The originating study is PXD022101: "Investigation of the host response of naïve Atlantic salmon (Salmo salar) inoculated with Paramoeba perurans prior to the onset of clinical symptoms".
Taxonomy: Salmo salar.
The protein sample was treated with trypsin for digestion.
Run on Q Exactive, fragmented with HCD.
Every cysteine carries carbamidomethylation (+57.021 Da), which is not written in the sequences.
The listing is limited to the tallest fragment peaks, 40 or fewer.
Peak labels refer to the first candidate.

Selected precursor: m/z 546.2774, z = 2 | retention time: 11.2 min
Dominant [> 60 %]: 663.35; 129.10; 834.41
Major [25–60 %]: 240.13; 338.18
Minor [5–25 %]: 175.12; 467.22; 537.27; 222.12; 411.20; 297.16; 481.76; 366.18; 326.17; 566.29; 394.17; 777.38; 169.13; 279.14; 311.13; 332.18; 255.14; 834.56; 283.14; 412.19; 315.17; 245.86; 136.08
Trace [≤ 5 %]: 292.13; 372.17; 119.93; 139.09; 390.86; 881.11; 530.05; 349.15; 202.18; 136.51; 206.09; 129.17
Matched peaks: 175.12 [y1] | 338.18 [y2] | 467.22 [y3] | 566.29 [y4] | 663.35 [y5] | 332.18 [y5++] | 777.38 [y6] | 834.41 [y7] | 481.76 [y8++] | 315.17 [b3] | 240.13 [b2-H2O] | 297.16 [b3-H2O] | 411.20 [b4-H2O] | 537.27 [precursor-H2O++] | 326.17 [int PVE] | 136.08 [imm Y]
Rank 1: EKGNPVEYR
Estimated confidence: 0.99
Formula: C47H74N14O16 | Theoretical neutral mass: 1090.5407 Da | Error: -0.4 ppm | Matched intensity: 64% | Bonds covered: 8 of 8 | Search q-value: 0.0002 | Observed mass: 1090.540 Da | Stretches of unproven order: none